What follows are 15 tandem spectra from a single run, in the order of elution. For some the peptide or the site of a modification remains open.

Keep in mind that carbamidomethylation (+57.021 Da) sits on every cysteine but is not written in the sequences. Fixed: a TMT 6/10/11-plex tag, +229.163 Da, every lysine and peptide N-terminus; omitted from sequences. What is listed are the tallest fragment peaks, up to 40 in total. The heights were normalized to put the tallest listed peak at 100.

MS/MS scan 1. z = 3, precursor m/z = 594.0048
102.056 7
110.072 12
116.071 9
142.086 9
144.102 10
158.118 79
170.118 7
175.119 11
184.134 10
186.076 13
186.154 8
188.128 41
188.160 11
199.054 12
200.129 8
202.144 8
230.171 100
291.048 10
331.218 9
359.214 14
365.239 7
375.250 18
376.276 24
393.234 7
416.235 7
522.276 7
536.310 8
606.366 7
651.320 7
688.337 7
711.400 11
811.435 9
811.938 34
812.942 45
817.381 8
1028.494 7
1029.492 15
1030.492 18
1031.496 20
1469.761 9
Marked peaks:
* 376.28 = y_1 +K
* 606.37 = y_3 +TE
* 711.40 = y_8++
* 359.21 = b_1 +E
* 416.24 = b_2 +G
* 688.34 = b_4 +E[Methyl]E
* 817.38 = b_5 +E
* 331.22 = a_1
* 102.06 = immonium E
* 230.17 = whole tag
Possible peptides:
1. EGE[Methyl]EEKTEK [unlikely]
2. EGEE[Methyl]EKTEK [unlikely]
Measured neutral mass: 1778.993 Da

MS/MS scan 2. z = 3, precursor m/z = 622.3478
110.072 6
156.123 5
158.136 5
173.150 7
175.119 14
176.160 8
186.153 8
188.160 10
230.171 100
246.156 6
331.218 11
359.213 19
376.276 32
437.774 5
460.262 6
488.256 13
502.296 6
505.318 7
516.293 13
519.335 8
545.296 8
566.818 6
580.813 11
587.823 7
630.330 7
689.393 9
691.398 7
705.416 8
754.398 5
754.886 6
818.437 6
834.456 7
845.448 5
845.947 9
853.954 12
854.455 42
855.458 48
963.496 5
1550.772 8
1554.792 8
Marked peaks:
* 376.28 = y_1 +K
* 505.32 = y_2 +E
* 691.40 = y_3 +W
* 834.46 = y_4 +E[Methyl]
* 963.50 = y_5 +E
* 689.39 = y_7++ +GK
* 359.21 = b_1 +E
* 488.26 = b_2 +E
* 516.29 = b_5++ +GKE
* 587.82 = b_6++ +E[Methyl]
* 331.22 = a_1
* 460.26 = a_2
* 230.17 = whole tag
Possible peptides:
1. EEGKEE[Methyl]WEK [possible]
2. EEGKEEWE[Methyl]K [unlikely]
Measured neutral mass: 1864.022 Da

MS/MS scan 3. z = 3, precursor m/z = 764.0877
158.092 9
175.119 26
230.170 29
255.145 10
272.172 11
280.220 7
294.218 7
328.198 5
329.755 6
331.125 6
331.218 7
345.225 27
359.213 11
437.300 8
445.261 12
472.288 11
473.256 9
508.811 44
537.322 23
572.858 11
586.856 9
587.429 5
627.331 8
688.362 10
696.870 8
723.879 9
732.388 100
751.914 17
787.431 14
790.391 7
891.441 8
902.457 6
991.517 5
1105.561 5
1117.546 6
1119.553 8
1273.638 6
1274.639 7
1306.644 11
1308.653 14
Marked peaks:
* 175.12 = y_1 +R
* 272.17 = y_2 +P
* 472.29 = y_4 +TV
* 688.36 = y_6 +SE
* 787.43 = y_7 +V
* 902.46 = y_8 +D
* 1117.55 = y_10 +SQ
* 1273.64 = y_12 +GV
* 587.43 = b_1 +K
* 294.22 = b_1++
* 508.81 = b_5++
* 537.32 = b_6++ +G
* 586.86 = b_7++ +V
* 751.91 = b_10++ +SQD
* 158.09 = y_1-NH3
* 255.15 = y_2-NH3
* 331.13 = int(SQD)
* 230.17 = whole tag
* 1274.64 = y_12 13C
Possible peptides:
1. KVSQDGVSQDVSETVPR isolated at M+1 [confident]
Modified residues: only the fixed ones; Chemical formula: C91[13C]8H167N25[15N]2O34; Monoisotopic mass: 2288.2378 Da; Cleavages seen: 10 of 16; Measured neutral mass: 2289.241 Da (M+1 peak); Residues the ladder does not order: V2-D5, S8-Q9, S12-E13, T14-V15

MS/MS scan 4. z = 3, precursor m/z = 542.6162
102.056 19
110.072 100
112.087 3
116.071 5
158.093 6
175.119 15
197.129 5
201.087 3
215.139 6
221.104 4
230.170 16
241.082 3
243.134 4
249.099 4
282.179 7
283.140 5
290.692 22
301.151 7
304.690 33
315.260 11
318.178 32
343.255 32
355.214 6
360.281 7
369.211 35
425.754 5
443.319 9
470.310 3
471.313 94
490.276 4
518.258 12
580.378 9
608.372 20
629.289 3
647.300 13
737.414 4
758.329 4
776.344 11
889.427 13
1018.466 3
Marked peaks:
* 175.12 = y_1 +R
* 318.18 = y_2 +E[Methyl]
* 518.26 = y_4 +AE
* 647.30 = y_5 +E
* 776.34 = y_6 +E
* 889.43 = y_7 +L
* 1018.47 = y_8 +E
* 343.26 = b_1 +I
* 471.31 = b_2 +Q
* 608.37 = b_3 +H
* 304.69 = b_3++
* 737.41 = b_4 +E
* 369.21 = b_4++
* 425.75 = b_5++ +L
* 490.28 = b_6++ +E
* 158.09 = y_1-NH3
* 301.15 = y_2-NH3
* 629.29 = y_5-H2O
* 758.33 = y_6-H2O
* 315.26 = a_1
* 443.32 = a_2
* 580.38 = a_3
* 201.09 = int(EA)
* 215.14 = int(EL-CO)
* 243.13 = int(EL)
* 102.06 = immonium E
* 110.07 = immonium H
* 112.09 = immonium R-NH3
* 230.17 = whole tag
Possible peptides:
1. IQHELEEAEE[Methyl]R [possible]
2. LQHELEEAEE[Methyl]R [possible]
Measured neutral mass: 1624.827 Da

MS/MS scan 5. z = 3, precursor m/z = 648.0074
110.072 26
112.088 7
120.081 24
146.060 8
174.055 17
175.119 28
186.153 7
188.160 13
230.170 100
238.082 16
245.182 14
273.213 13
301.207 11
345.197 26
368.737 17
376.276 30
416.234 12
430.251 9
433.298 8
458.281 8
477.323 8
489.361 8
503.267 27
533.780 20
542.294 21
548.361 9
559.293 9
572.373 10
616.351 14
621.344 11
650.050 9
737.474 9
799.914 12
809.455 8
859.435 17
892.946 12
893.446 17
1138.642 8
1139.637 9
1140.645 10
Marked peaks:
* 175.12 = y_1 +R
* 368.74 = y_4++ +FGK
* 542.29 = y_6++ +W[Dioxidation]E
* 345.20 = b_1 +D
* 416.23 = b_2 +A
* 503.27 = b_3 +S
* 616.35 = b_4 +L
* 859.44 = b_6 +QD
* 572.37 = y_3-NH3
* 533.78 = y_6-NH3++
* 112.09 = immonium R-NH3
* 120.08 = immonium F
* 230.17 = whole tag
Possible peptides:
1. DASLQDW[Dioxidation]EFGKR [probable]
Modified residues: dioxidation on W7; Chemical formula: C80[13C]8H134N20[15N]2O27; Monoisotopic mass: 1940.9998 Da; Mass error: +0.3 ppm; Cleavages seen: 7 of 11; Measured neutral mass: 1941.000 Da; Residues the ladder does not order: Q5-D6, W7-E8, F9-K11

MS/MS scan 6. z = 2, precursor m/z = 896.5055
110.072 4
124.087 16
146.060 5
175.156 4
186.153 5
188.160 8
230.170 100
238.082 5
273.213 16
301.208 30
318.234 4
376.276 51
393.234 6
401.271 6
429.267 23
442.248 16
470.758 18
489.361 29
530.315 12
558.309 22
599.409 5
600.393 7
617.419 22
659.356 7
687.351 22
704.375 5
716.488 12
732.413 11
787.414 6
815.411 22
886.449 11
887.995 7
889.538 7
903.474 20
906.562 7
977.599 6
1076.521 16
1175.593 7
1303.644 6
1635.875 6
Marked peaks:
* 376.28 = y_1 +K
* 489.36 = y_2 +L
* 617.42 = y_3 +Q
* 716.49 = y_4 +V
* 906.56 = y_5 +W[Trp->Kynurenin]
* 977.60 = y_6 +A
* 301.21 = b_1 +A
* 429.27 = b_2 +Q
* 558.31 = b_3 +E
* 687.35 = b_4 +E
* 815.41 = b_5 +Q
* 886.45 = b_6 +A
* 1076.52 = b_7 +W[Trp->Kynurenin]
* 1175.59 = b_8 +V
* 1303.64 = b_9 +Q
* 599.41 = y_3-H2O
* 600.39 = y_3-NH3
* 889.54 = y_5-NH3
* 273.21 = a_1
* 401.27 = a_2
* 530.32 = a_3
* 659.36 = a_4
* 787.41 = a_5
* 888.00 = precursor-NH3++
* 230.17 = whole tag
Possible peptides:
1. AQEEQAW[Trp->Kynurenin]VQLK [probable]
Modified residues: oxidation to kynurenine on W7; Chemical formula: C74[13C]8H132N18[15N]2O24; Monoisotopic mass: 1790.9932 Da; Mass error: +1.8 ppm; Cleavages seen: 10 of 10; Measured neutral mass: 1790.996 Da; Residues the ladder does not order: none

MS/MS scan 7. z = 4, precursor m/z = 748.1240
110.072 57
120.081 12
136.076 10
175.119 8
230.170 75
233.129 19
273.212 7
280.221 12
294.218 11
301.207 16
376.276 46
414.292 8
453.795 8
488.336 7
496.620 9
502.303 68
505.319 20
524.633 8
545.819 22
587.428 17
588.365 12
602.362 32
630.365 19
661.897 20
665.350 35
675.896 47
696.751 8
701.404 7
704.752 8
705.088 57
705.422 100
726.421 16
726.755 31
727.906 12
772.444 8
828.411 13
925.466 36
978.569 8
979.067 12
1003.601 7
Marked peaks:
* 376.28 = y_1 +K
* 505.32 = y_2 +E
* 665.35 = y_3 +C
* 828.41 = y_4 +Y
* 925.47 = y_5 +P
* 587.43 = b_1 +K
* 294.22 = b_1++
* 1003.60 = b_5
* 502.30 = b_5++
* 545.82 = b_6++ +S
* 602.36 = b_7++ +L
* 675.90 = b_8++ +F
* 496.62 = b_9+++ +H
* 110.07 = immonium H
* 120.08 = immonium F
* 136.08 = immonium Y
* 230.17 = whole tag
Possible peptides:
1. KPFGN[Deamidated]SLFHM[Oxidation]EDGEPYCEK [probable]
Modified residues: deamidation on N5 and oxidation on M10; Chemical formula: C125[13C]12H204N27[15N]3O40S2; Monoisotopic mass: 2988.4606 Da; Mass error: +2.1 ppm; Cleavages seen: 11 of 18; Measured neutral mass: 2988.467 Da; Residues the ladder does not order: P2-N5, M10-E14

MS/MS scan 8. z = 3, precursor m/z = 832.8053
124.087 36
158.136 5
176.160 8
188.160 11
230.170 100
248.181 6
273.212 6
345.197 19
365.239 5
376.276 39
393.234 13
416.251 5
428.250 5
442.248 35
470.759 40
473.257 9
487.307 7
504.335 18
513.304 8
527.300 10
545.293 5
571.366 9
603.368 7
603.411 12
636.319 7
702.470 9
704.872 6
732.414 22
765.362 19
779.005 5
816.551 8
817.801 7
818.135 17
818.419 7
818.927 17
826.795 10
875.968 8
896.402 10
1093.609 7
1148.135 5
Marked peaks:
* 376.28 = y_1 +K
* 504.34 = y_2 +Q
* 702.47 = y_4 +VV
* 487.31 = y_6++ +DR
* 345.20 = b_1 +D
* 473.26 = b_2 +Q
* 636.32 = b_3 +Y
* 765.36 = b_4 +E
* 896.40 = b_5 +M
* 818.42 = b_10++
* 230.17 = whole tag
* 818.93 = b_10++ 13C
Possible peptides:
1. DQYEMPGKLDRVVQK isolated at M+3 [probable]
Modified residues: only the fixed ones; Chemical formula: C102[13C]12H188N25[15N]3O31S; Monoisotopic mass: 2492.4030 Da; Cleavages seen: 10 of 14; Measured neutral mass: 2495.394 Da (M+3 peak); Residues the ladder does not order: P6-L9

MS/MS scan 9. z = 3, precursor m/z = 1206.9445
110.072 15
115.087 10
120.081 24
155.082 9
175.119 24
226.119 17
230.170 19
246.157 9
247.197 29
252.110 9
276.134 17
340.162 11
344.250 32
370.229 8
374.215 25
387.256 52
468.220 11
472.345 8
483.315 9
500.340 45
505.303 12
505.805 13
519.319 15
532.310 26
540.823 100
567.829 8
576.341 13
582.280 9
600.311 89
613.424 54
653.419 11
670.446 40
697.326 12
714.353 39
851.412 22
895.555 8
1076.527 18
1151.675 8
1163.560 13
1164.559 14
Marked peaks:
* 175.12 = y_1 +R
* 246.16 = y_2 +A
* 374.22 = y_3 +Q
* 600.31 = y_5 +PE
* 714.35 = y_6 +N
* 851.41 = y_7 +H
* 1076.53 = y_9 +PQ
* 1163.56 = y_10 +S
* 582.28 = y_10++
* 895.56 = b_6
* 505.30 = b_7++ +N
* 540.82 = b_8++ +A
* 1151.68 = b_9 +A
* 576.34 = b_9++
* 697.33 = y_6-NH3
* 532.31 = b_8-NH3++
* 567.83 = b_9-NH3++
* 155.08 = int(GP)
* 226.12 = int(PQ)
* 252.11 = int(HN)
* 276.13 = int(FQ)
* 110.07 = immonium H
* 120.08 = immonium F
* 230.17 = whole tag
* 505.81 = b_7++ 13C
* 1164.56 = y_10 13C
Possible peptides:
1. RLLGPQ[Deamidated]NAAAVFQAQNSDVQDSPQHNPEQAR isolated at M+2 [likely]
2. RLLGPQN[Deamidated]AAAVFQAQNSDVQDSPQHNPEQAR isolated at M+2 [unlikely]
Measured neutral mass: 3617.812 Da (M+2 peak)

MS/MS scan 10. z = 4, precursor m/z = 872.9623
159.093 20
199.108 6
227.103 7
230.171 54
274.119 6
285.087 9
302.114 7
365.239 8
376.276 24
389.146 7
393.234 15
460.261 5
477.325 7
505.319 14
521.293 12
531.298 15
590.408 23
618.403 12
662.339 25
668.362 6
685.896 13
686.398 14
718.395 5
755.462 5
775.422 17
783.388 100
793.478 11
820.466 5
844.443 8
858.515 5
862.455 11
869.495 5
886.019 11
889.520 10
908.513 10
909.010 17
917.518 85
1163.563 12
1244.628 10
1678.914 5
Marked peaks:
* 376.28 = y_1 +K
* 505.32 = y_2 +E
* 618.40 = y_3 +I
* 755.46 = y_4 +H
* 793.48 = y_9++
* 886.02 = y_12++ +GGA
* 460.26 = b_2 +ET
* 531.30 = b_3 +A
* 662.34 = b_4 +M
* 775.42 = b_5 +L
* 862.46 = b_6 +S
* 1163.56 = b_8 +WD
* 844.44 = b_6-H2O
* 1244.63 = b_9-H2O
* 389.15 = int(SWD)
* 159.09 = immonium W
* 230.17 = whole tag
Possible peptides:
1. ETAMLSWDVPENDGGAPVKNYHIEK isolated at M+1 [confident]
Modified residues: only the fixed ones; Chemical formula: C147[13C]12H246N35[15N]3O47S; Monoisotopic mass: 3486.8062 Da; Cleavages seen: 12 of 24; Measured neutral mass: 3487.820 Da (M+1 peak); Residues the ladder does not order: E1-T2, W7-D8, V9-D13, G14-A16, P17-Y21

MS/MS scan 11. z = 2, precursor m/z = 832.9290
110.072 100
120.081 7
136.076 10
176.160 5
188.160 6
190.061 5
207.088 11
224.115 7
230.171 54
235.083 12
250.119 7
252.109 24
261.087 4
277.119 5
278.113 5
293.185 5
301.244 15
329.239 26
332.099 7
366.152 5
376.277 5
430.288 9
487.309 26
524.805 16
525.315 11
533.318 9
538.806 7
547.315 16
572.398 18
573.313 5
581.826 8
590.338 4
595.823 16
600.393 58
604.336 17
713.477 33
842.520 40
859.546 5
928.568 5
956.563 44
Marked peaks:
* 329.24 = b_1 +V
* 430.29 = b_2 +T
* 487.31 = b_3 +G
* 600.39 = b_4 +L
* 713.48 = b_5 +L
* 842.52 = b_6 +E
* 956.56 = b_7 +N
* 547.32 = b_8++ +H
* 604.34 = b_9++ +N
* 277.12 = y_2-H2O
* 538.81 = b_8-NH3++
* 595.82 = b_9-NH3++
* 301.24 = a_1
* 572.40 = a_4
* 928.57 = a_7
* 224.12 = int(NH-CO)
* 250.12 = int(NY-CO)
* 252.11 = int(NH)
* 278.11 = int(NY)
* 366.15 = int(NHN)
* 110.07 = immonium H
* 120.08 = immonium F
* 136.08 = immonium Y
* 230.17 = whole tag
Possible peptides:
1. VTGLLENHNYEF [confident]
Modified residues: only the fixed ones; Chemical formula: C73[13C]4H114N17[15N]O23; Monoisotopic mass: 1663.8409 Da; Mass error: +1.5 ppm; Cleavages seen: 9 of 11; Measured neutral mass: 1663.843 Da; Residues the ladder does not order: Y10-F12

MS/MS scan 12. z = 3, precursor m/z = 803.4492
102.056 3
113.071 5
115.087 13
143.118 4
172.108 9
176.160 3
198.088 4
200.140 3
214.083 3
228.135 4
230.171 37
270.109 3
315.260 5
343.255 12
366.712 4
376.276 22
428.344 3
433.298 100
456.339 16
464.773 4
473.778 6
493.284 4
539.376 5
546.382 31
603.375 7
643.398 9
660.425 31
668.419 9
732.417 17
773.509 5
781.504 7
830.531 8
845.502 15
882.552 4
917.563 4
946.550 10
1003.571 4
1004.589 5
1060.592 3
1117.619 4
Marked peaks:
* 376.28 = y_1 +K
* 433.30 = y_2 +G
* 546.38 = y_3 +L
* 660.43 = y_4 +N
* 773.51 = y_5 +L
* 830.53 = y_6 +G
* 917.56 = y_7 +S
* 1004.59 = y_8 +S
* 343.26 = b_1 +L
* 456.34 = b_2 +I
* 603.38 = b_3 +M[Oxidation]
* 732.42 = b_4 +E
* 845.50 = b_5 +L
* 946.55 = b_6 +T
* 1003.57 = b_7 +G
* 1060.59 = b_8 +G
* 1117.62 = b_9 +G
* 643.40 = y_4-NH3
* 539.38 = b_3-CH4SO
* 668.42 = b_4-CH4SO
* 781.50 = b_5-CH4SO
* 882.55 = b_6-CH4SO
* 315.26 = a_1
* 428.34 = a_2
* 200.14 = int(LN-CO)
* 228.14 = int(LN)
* 102.06 = immonium E
* 230.17 = whole tag
Possible peptides:
1. LIM[Oxidation]ELTGGGRESSGLNLGK isolated at M+2 [probable]
Modified residues: oxidation on M3; Chemical formula: C97[13C]8H182N26[15N]2O33S; Monoisotopic mass: 2405.3354 Da; Cleavages seen: 17 of 18; Measured neutral mass: 2407.326 Da (M+2 peak); Residues the ladder does not order: R10-E11

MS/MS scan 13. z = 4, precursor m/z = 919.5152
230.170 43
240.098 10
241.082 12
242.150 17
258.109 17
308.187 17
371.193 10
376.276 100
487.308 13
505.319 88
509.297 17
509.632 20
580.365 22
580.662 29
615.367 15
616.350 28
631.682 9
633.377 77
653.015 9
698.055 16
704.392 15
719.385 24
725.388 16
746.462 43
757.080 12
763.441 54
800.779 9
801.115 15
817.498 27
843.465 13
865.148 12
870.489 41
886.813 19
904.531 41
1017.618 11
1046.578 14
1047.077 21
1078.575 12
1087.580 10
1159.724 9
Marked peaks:
* 376.28 = y_1 +K
* 505.32 = y_2 +E
* 633.38 = y_3 +Q
* 746.46 = y_4 +L
* 817.50 = y_5 +A
* 904.53 = y_6 +S
* 1017.62 = y_7 +I
* 1159.72 = b_6
* 580.37 = b_6++
* 763.44 = b_10++
* 509.30 = b_10+++
* 870.49 = b_12++ +VD
* 580.66 = b_12+++
* 1087.58 = b_16++
* 725.39 = b_16+++
* 800.78 = b_18+++ +LL
* 843.47 = b_19+++ +Q
* 487.31 = y_2-H2O
* 615.37 = y_3-H2O
* 616.35 = y_3-NH3
* 308.19 = y_3-H2O++
* 1078.58 = b_16-H2O++
* 240.10 = int(QE-H2O)
* 242.15 = int(LQ)
* 258.11 = int(QE)
* 371.19 = int(LQE)
* 230.17 = whole tag
* 509.63 = b_10+++ 13C
* 801.12 = b_18+++ 13C
Possible peptides:
1. RLESSKPPGDVDM[Oxidation]SLSLLQEISALQEK isolated at M+1 [confident]
Modified residues: oxidation on M13; Chemical formula: C151[13C]12H276N37[15N]3O52S; Monoisotopic mass: 3673.0217 Da; Cleavages seen: 13 of 26; Measured neutral mass: 3674.032 Da (M+1 peak); Residues the ladder does not order: R1-K6, P7-D10, V11-D12, M13-S16

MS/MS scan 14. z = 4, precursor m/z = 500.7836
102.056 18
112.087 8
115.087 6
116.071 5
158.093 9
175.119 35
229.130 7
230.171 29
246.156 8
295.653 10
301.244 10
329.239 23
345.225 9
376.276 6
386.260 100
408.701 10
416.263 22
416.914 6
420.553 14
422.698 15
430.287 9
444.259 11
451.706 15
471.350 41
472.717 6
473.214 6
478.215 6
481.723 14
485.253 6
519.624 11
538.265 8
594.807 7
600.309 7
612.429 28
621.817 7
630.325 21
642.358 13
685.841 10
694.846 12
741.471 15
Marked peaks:
* 175.12 = y_1 +R
* 246.16 = y_2 +A
* 345.23 = y_3 +V
* 416.26 = y_4 +A
* 481.72 = y_9++
* 538.27 = y_10++ +L
* 594.81 = y_11++ +L
* 630.33 = y_12++ +A
* 694.85 = y_13++ +E
* 329.24 = b_1 +V
* 386.26 = b_2 +G
* 612.43 = b_4 +LL
* 741.47 = b_5 +E
* 158.09 = y_1-NH3
* 229.13 = y_2-NH3
* 472.72 = y_9-H2O++
* 621.82 = y_12-NH3++
* 685.84 = y_13-H2O++
* 301.24 = a_1
* 471.35 = a_3
* 102.06 = immonium E
* 112.09 = immonium R-NH3
* 230.17 = whole tag
* 473.21 = y_9-H2O++ 13C
Possible peptides:
1. VGLLEALLPGQPEAVAR, carrying a calcium ion in place of two protons (+37.947 Da) at an undetermined site [probable]
Measured neutral mass: 1999.105 Da

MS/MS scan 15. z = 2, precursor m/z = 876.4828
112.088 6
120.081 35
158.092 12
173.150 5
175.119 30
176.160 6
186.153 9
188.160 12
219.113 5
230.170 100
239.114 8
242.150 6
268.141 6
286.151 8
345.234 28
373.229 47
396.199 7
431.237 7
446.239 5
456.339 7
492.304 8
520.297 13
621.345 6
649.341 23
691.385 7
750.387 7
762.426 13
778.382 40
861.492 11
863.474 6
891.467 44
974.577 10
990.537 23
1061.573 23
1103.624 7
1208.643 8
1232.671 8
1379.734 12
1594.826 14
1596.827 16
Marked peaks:
* 175.12 = y_1 +R
* 431.24 = y_3 +QQ
* 691.39 = y_5 +FI
* 762.43 = y_6 +A
* 861.49 = y_7 +V
* 974.58 = y_8 +L
* 1103.62 = y_9 +E
* 1232.67 = y_10 +E
* 1379.73 = y_11 +F
* 373.23 = b_1 +E[Methyl]
* 520.30 = b_2 +F
* 649.34 = b_3 +E
* 778.38 = b_4 +E
* 891.47 = b_5 +L
* 990.54 = b_6 +V
* 1061.57 = b_7 +A
* 1208.64 = b_8 +F
* 158.09 = y_1-NH3
* 286.15 = y_2-NH3
* 345.23 = a_1
* 492.30 = a_2
* 621.35 = a_3
* 750.39 = a_4
* 863.47 = a_5
* 219.11 = int(AF)
* 242.15 = int(IQ)
* 112.09 = immonium R-NH3
* 120.08 = immonium F
* 230.17 = whole tag
Possible peptides:
1. E[Methyl]FEELVAFIQQR [probable]
Modified residues: methylation on E1; Chemical formula: C78[13C]4H127N18[15N]O23; Monoisotopic mass: 1750.9457 Da; Mass error: +3.1 ppm; Cleavages seen: 10 of 11; Measured neutral mass: 1750.951 Da; Residues the ladder does not order: none

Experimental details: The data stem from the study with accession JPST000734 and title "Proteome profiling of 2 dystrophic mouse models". The specimen is from Mus musculus. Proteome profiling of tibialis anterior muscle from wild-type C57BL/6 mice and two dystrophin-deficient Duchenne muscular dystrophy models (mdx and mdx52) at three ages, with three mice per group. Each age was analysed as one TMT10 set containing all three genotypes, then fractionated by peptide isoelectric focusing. Experimental condition: strain: C57BL/6 background; material: tibialis anterior muscle; health: mixed: healthy and Duchenne muscular dystrophy models; multiplexed genotypes: wild type, mdx, mdx52 (3 mice each); fraction: IEF fraction 49. Proteolysis was carried out with trypsin. The mass spectrometer used was Q Exactive, with HCD as the fragmentation method.